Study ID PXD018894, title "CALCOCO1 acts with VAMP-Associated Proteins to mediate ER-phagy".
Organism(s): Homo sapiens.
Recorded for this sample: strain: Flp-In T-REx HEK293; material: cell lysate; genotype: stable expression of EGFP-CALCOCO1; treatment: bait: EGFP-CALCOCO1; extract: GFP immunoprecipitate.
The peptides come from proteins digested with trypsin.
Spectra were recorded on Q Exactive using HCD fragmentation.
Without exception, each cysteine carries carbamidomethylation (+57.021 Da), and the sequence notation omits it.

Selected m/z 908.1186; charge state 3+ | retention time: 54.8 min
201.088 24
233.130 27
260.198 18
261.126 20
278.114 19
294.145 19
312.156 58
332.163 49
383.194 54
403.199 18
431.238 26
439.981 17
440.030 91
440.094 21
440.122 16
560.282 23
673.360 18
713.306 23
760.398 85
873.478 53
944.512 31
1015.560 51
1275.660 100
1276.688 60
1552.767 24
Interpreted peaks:
431.238: y3 +QQR
560.282: y4 +E
673.360: y5 +I
760.398: y6 +S
873.478: y7 +L
944.512: y8 +A
1015.560: y9 +A
1275.660: y11 +PY
1552.767: y13 +YN
312.156: b3 +[-17.0265]-QSL
383.194: b4 +A
713.306: b7 +ENS
294.145: b3-H2O
201.088: internal-AE
278.114: internal-YN
332.163: internal-PYA
403.199: internal-PYAA
Leading candidate: [-17.0265]-QSLAENSGTTVVYNPYAALSIEQQR
Reliability: high, 99%
Modifications: cyclisation to pyroglutamate on the N-terminus; Calculated monoisotopic mass: 2721.3246 Da; Explained intensity: 71%; Bond coverage: 12 of 24; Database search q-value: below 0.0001; Source protein: Probable ATP-dependent RNA helicase DHX35 (DHX35, Q9H5Z1); Location: 27-51; Neutral mass: 2721.334 Da